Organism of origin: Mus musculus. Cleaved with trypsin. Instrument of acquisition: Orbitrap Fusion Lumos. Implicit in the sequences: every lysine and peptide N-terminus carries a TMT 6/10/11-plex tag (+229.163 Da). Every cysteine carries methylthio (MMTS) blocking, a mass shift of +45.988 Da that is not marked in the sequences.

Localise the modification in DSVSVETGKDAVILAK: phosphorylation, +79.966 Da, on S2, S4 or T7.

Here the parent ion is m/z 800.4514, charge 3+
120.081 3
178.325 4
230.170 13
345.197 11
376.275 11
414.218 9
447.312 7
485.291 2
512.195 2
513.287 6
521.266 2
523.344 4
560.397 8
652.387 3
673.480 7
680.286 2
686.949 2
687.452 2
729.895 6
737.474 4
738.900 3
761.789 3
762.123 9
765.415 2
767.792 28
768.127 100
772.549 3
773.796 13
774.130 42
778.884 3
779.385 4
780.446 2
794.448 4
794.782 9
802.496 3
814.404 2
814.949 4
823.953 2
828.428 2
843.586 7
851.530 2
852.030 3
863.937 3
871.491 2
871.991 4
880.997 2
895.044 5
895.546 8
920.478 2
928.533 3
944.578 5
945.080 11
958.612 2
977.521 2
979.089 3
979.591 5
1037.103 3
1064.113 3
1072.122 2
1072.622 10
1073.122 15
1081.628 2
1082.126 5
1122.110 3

The peptide is DS(+79.97)VSVETGKDAVILAK, with the modification on S2. Fits S2, not S4: b2 at 512.195, y13^2 at 895.044 and y14^2 at 944.578. The signal assigned to y10^2 at 737.474, y13^2 at 895.044 and y14^2 at 944.578 is compatible with S2 and not with T7.

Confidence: 0.99
Peak assignments: y1 376.275, y2 447.312, y3 560.397, y4 673.480, y5 772.549, y6 843.586, y7 958.612, y9^2 686.949, y10^2 737.474, y12^2 851.530, y13^2 895.044, y14^2 944.578, b1 345.197, b2 512.195, b10^2 778.884, b11^2 814.404, b12^2 863.937, b13^2 920.478, y15-98^2 979.089, b2-98 414.218, b3-98 513.287, b4-18 680.286, b6-98 828.428, b10-98^2 729.895, b11-98^2 765.415, b12-98^2 814.949, b13-98^2 871.491, p-98^3 767.792, p-18^3 794.448, p-17^3 794.782, whole tag 230.170, y9^2 M+1 687.452, b10^2 M+1 779.385, y12^2 M+1 852.030, b13-98^2 M+1 871.991, y13^2 M+1 895.546, y14^2 M+1 945.080, y15-98^2 M+1 979.591